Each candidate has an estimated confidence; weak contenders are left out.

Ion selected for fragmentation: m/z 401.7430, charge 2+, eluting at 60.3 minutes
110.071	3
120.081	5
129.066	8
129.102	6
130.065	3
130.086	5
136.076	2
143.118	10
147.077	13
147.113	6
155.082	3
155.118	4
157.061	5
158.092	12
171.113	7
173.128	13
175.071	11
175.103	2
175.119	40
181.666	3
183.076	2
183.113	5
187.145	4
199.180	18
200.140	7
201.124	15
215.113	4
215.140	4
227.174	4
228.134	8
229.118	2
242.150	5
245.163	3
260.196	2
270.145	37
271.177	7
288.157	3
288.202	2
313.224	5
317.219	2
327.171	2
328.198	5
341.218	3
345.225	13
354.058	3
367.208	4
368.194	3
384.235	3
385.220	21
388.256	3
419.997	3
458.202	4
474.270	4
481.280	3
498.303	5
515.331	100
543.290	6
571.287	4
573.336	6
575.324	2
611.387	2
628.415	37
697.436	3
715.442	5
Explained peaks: 175.119 (y1), 288.202 (y2), 345.225 (y3), 515.331 (y5), 628.415 (y6), 715.442 (y7), 175.071 (b2), 288.157 (b3), 158.092 (y1-NH3), 271.177 (y2-NH3), 328.198 (y3-NH3), 384.235 (y4-H2O), 385.220 (y4-NH3), 498.303 (y5-NH3), 611.387 (y6-NH3), 697.436 (y7-H2O), 157.061 (b2-H2O), 270.145 (b3-H2O), 147.077 (a2), 143.118 (internal-IG-CO), 171.113 (internal-IG), 173.128 (internal-SL-CO), 183.113 (internal-SL-H2O), 199.180 (internal-LI-CO), 201.124 (internal-SL), 227.174 (internal-LI), 228.134 (internal-IGG), 341.218 (internal-LIGG)
Leading candidate: SSLIGGIR
Confidence: 99%
Runners-up: n/a
Modifications: none
Calculated mass: 801.4709 Da
Mass error: +0.7 ppm
Share of listed intensity explained: 74%
Bond coverage: 6 of 7
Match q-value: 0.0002
Observed mass: 801.471 Da
Probably mixed in: ERDGLLEAGLK, 3+, precursor 400.89. Ions: 147.113 (y1), 260.196 (y2), 317.219 (y3), 388.256 (y4), 458.202 (b4), 571.287 (b5)

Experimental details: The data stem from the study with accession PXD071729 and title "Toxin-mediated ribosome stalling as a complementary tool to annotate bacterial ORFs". Taxon: Mycobacterium tuberculosis H37Rv. Cleavage enzyme: trypsin. Acquired on Orbitrap Eclipse.